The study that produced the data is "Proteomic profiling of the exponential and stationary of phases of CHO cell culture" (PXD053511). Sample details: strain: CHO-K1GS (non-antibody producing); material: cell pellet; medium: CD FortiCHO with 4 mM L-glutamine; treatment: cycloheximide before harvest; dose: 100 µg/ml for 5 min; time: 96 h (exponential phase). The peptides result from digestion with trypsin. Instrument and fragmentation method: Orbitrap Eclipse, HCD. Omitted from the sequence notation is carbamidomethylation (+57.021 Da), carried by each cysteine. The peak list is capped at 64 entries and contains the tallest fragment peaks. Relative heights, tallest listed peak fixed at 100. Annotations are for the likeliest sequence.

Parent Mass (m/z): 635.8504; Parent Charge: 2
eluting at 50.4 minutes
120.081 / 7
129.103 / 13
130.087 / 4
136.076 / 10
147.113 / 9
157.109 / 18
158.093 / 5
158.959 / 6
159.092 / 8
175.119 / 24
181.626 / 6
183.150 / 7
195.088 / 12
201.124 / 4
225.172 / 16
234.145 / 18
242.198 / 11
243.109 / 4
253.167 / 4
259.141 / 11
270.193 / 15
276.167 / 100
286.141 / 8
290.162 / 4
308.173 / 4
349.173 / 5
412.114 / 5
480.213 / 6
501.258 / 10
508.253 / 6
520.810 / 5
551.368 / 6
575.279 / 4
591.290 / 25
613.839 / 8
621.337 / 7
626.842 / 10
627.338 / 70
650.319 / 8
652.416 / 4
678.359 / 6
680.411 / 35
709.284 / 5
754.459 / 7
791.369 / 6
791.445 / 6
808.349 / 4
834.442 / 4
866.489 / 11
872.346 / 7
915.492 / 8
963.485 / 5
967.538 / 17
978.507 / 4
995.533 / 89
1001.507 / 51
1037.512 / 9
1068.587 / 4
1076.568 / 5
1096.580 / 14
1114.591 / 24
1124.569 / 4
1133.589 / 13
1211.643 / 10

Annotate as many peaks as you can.
y(1) +R 175.119
y(2) +T 276.167
y(4) +WE 591.290
y(6) +AE 791.369
y(8) +PL 1001.507
y(8)(2+) 501.258
y(9) +I 1114.591
b(2) +RI 270.193
b(5) +PLA 551.368
b(6) +E 680.411
b(7) +W 866.489
b(8) +E 995.533
b(9) +T 1096.580
y(1)-H2O 157.109
y(1)-NH3 158.093
y(2)-NH3 259.141
b(2)-NH3 253.167
b(8)-NH3 978.507
a(2) 242.198
a(6) 652.416
a(8) 967.538
a(9) 1068.587
prec-H2O(2+) 626.842
prec-NH3(2+) 627.338
Imm-W 159.092

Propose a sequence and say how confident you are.
RIPLAEWETR, 0.99

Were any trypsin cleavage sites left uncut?
Missed after R1; count 1.